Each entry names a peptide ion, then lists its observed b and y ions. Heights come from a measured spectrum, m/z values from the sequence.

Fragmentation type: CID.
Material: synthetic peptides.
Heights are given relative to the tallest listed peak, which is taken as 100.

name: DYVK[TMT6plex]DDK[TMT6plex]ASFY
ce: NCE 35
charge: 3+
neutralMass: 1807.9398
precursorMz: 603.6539
masses: [740.906,537.769,697.390,814.440,661.871,716.398,329.150,765.932,368.216,279.098,487.219,416.182,735.424,182.081,480.255,844.477,378.166,422.742,425.729,483.243,1074.531,847.464,850.451,959.504]
heights: [100.0,71.1,63.2,60.5,42.1,29.0,27.6,26.3,11.8,10.5,10.5,9.2,9.2,6.6,6.6,6.6,3.9,3.9,3.9,3.9,3.9,2.6,2.6,2.6]
label: ["b(9)^2","y(7)^2","b(8)^2","b(10)^2","b(7)^2","y(8)^2","y(2)","y(9)^2","b(4)^2","b(2)","y(4)","y(3)","b(4)","y(1)","y(6)^2","y(5)","b(3)","y(5)^2","b(5)^2","b(6)^2","y(7)","y(10)^2","b(5)","y(6)"]

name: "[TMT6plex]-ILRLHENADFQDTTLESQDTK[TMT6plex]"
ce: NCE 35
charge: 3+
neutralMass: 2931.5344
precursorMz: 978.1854
masses: [841.447,646.370,942.494,1228.616,1063.558,807.441,936.484,1251.663,477.323,783.933,720.409,1171.103,914.444,1641.817,1049.568,592.350,1107.074,1150.615,1366.690,376.276,891.970,1291.732,991.625,999.036,553.338,588.856,719.904,862.582,1681.886,612.439,1279.140,1438.800,496.316,1104.516,1295.651,456.338,626.335,725.523,747.878,1105.668,1176.705,1494.749,1566.859,1756.844,1941.924,343.254,431.795,575.811]
heights: [100.0,96.0,74.0,59.0,57.0,45.0,43.0,36.0,30.0,21.0,19.0,17.0,16.0,16.0,15.0,12.0,11.0,11.0,10.0,8.0,8.0,8.0,7.0,7.0,6.0,5.0,5.0,5.0,5.0,4.0,4.0,4.0,3.0,3.0,3.0,2.0,2.0,2.0,2.0,2.0,2.0,2.0,2.0,2.0,2.0,1.0,1.0,1.0]
label: ["b(12)^2","b(9)^2","b(14)^2","b(19)^2","b(16)^2","y(5)","y(6)","y(9)","y(2)","b(11)^2","y(4)","b(18)^2","y(14)^2","y(12)","y(7)","y(3)","b(17)^2","y(8)","y(10)","y(1)","b(13)^2","b(9)","b(6)","b(15)^2","b(7)^2","b(8)^2","b(10)^2","b(5)","b(12)","b(3)","b(20)^2","b(10)","b(6)^2","y(17)^2","y(20)^2","b(2)","y(9)^2","b(4)","y(11)^2","b(7)","b(8)","y(11)","b(11)","y(13)","y(15)","b(1)","b(5)^2","y(8)^2"]

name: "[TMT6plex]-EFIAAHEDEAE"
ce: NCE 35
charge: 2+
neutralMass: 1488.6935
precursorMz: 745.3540
masses: [671.827,636.309,571.788,761.440,514.274,690.402,449.753,898.498,729.269,619.365,436.175,800.306,871.343,506.281,1027.541,359.213,592.210,1131.495]
heights: [100.0,92.0,52.0,23.0,22.0,14.0,12.0,11.0,8.0,7.0,4.0,4.0,4.0,3.0,3.0,2.0,2.0,1.0]
label: ["b(10)^2","b(9)^2","b(8)^2","b(5)","b(7)^2","b(4)","b(6)^2","b(6)","y(6)","b(3)","y(8)^2","y(7)","y(8)","b(2)","b(7)","b(1)","y(5)","y(10)"]

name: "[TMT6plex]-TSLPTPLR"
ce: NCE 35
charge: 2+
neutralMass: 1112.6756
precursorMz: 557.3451
masses: [729.434,531.334,583.356,939.571,783.472,175.119,418.250,331.218,385.256,696.440,392.240,486.303,628.387,826.487,288.203]
heights: [100.0,81.0,64.0,63.0,46.0,27.0,27.0,21.0,17.0,16.0,5.0,4.0,4.0,2.0,1.0]
label: ["b(5)","b(3)","y(5)","b(7)","y(7)","y(1)","b(2)","b(1)","y(3)","y(6)","y(7)^2","y(4)","b(4)","b(6)","y(2)"]